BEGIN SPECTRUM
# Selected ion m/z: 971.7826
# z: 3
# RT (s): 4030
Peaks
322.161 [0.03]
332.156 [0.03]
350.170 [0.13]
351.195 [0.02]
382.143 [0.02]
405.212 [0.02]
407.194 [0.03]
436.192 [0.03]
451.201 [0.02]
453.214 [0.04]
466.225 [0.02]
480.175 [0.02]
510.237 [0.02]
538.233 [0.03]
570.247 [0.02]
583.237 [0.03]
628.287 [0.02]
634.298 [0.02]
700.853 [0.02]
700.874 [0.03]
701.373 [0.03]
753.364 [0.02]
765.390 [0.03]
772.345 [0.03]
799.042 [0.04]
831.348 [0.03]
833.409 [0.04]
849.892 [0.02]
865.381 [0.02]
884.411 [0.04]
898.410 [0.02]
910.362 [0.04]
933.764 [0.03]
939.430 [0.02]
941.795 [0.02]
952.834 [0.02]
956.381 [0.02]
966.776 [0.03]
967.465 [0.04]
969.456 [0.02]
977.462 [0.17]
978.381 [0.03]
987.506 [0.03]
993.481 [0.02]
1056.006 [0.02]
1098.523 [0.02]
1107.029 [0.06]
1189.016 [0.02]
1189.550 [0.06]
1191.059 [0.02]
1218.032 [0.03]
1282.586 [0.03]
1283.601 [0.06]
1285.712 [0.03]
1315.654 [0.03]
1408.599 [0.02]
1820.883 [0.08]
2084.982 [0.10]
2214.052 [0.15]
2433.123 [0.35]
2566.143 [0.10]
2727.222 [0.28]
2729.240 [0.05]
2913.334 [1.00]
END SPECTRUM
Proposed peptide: VSYMGYQTYYEEYKGLTENKDFGK (90%)
Chemical formula: C133H189N29O43S
Calculated monoisotopic mass: 2912.3215 Da
Explained intensity: 55%
Backbone bonds with an ion: 8 of 23
Protein match: Outer membrane receptor proteins, mostly Fe transport (SAMN05444388_113112, A0A1M5UEQ7)
Taxon: Flavobacterium johnsoniae
Precursor neutral mass: 2912.326 Da
Order not fixed by the main ion series: V1-S2, T8-Y9, Y10-K20, D21-K24
Peak assignments: 2913.334 precursor, 2433.123 y20, 2727.222 y22, 350.170 b3, 2084.982 y17, 1820.883 y15, 1107.029 y18 2+, 538.233 b5, 1282.586 y21 2+, 332.156 b3-H2O, 466.225 y4, 382.143 internal SYM, 510.237 a5

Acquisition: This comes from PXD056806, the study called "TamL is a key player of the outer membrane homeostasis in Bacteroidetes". Sample: Flavobacterium johnsoniae. Enzyme: trypsin. Instrument of acquisition: timsTOF Pro.